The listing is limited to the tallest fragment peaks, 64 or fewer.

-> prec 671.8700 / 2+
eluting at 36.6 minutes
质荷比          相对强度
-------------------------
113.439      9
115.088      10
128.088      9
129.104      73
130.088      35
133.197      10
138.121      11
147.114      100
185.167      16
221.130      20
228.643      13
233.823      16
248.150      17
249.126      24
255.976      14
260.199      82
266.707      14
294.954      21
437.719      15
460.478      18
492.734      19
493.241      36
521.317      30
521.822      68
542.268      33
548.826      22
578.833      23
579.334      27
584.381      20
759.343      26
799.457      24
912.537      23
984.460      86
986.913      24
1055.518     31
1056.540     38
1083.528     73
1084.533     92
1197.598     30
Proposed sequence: MQVGQQSAPRLK
Assignment confidence: 0.40
Close rivals: ADDGRPFPQVIK - 0.35
Matched peaks for the first candidate:
| m/z | ion |
|---|---|
| 130.088 | y1-17 |
| 147.114 | y1 |
| 260.199 | y2 |
| 542.268 | b10(2+) |
| 584.381 | y5 |
| 759.343 | b7 |
| 1083.528 | b10 |
| 1084.533 | b10 13C |

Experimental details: Organism of origin: Homo sapiens. Fragmentation was done with HCD.